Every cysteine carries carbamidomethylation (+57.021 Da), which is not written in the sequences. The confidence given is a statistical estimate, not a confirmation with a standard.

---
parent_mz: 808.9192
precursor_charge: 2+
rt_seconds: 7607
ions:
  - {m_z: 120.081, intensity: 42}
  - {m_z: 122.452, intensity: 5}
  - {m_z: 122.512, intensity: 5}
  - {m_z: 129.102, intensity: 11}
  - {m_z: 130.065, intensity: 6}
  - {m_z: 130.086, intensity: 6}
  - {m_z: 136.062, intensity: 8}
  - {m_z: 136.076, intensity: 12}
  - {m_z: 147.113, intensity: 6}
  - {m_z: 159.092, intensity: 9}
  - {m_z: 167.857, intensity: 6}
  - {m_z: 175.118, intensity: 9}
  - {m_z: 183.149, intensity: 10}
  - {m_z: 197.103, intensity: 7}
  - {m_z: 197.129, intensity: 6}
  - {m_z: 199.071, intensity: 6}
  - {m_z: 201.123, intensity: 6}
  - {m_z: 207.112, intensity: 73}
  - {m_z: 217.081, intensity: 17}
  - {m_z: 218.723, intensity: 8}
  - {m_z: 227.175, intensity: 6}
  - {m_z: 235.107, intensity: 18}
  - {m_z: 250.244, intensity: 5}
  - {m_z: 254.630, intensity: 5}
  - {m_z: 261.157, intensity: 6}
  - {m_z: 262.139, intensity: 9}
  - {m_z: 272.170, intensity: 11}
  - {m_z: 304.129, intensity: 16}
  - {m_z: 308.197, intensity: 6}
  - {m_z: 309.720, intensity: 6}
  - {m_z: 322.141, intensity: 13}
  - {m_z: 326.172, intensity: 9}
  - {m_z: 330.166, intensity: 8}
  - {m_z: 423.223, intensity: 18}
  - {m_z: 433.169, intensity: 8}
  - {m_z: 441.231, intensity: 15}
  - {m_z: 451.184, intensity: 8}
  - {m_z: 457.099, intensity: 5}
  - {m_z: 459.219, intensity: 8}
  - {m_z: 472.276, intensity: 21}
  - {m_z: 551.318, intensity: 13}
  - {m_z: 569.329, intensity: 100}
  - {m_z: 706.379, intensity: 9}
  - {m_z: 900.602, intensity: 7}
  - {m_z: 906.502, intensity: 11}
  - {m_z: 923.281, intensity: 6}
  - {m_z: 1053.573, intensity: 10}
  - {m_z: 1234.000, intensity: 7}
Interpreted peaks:
120.081 → Imm-F
129.102 → y1-H2O
130.086 → y1-NH3
147.113 → y1
199.071 → internal SE-H2O
201.123 → internal LS
207.112 → a2
217.081 → internal SE
235.107 → b2
262.139 → y2
304.129 → b3-H2O
308.197 → internal PPL
322.141 → b3
326.172 → internal PLD
330.166 → internal SEL
423.223 → internal PPLD
433.169 → b4-H2O
451.184 → b4
472.276 → y4
551.318 → y5-H2O
569.329 → y5
906.502 → y8
1053.573 → y9
Leading candidate: SFSELFLSHPPLDK
Estimated confidence: high
Other contenders: none found
Monoisotopic mass: 1615.8246 Da; Mass error: -0.5 ppm; Cleavages seen: 9 of 13; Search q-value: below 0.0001; Protein match: Protease HtpX (htpX, B4ETJ0); Measured neutral mass: 1615.824 Da; Order taken from the database: S1-F2, L7-H9, P11-L12

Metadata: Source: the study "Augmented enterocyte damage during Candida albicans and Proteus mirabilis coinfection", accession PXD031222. Species listed for the study: Candida albicans and Proteus mirabilis HI4320. Sample conditions: strain: HI4320; medium: KBM cell culture medium; treatment: none (unconditioned medium); time: 5 h. Proteolysis: trypsin. Measured on Q Exactive HF.